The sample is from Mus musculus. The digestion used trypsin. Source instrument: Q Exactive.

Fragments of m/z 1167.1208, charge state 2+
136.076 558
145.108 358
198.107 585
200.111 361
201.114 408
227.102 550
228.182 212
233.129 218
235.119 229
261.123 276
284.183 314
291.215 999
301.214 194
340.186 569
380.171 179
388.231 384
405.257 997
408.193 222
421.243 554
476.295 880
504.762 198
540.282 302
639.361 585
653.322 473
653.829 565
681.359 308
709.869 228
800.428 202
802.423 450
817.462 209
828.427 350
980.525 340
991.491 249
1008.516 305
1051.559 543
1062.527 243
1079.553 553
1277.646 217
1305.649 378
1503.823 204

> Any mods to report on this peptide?
Yes, as follows: an iTRAQ 4-plex tag on the N-terminus and an iTRAQ 4-plex tag on K16.

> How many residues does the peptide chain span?
Peptide length = 16 residues.

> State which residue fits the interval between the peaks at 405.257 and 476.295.
Difference 71.038, in line with alanine (A) (residue mass 71.037).

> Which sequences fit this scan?
* [iTRAQ4plex]-RHPYFYAPELLYYANK[iTRAQ4plex] [0.99]

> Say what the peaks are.
291.215 y1+
405.257 y2+
476.295 y3+
639.361 y4+
802.423 y5+
301.214 b1+
1008.516 b6+
1079.553 b7+
1305.649 b9+
653.322 b9++
709.869 b10++
388.231 y2-NH3+
421.243 b2-NH3+
681.359 b4-NH3+
828.427 b5-NH3+
991.491 b6-NH3+
1062.527 b7-NH3+
980.525 a6+
1051.559 a7+
1277.646 a9+
227.102 internal-PE
233.129 internal-PY-CO
235.119 internal-HP
261.123 internal-PY
340.186 internal-PEL
408.193 internal-PYF
136.076 imm. Y
145.108 tag ion
653.829 b9++ 13C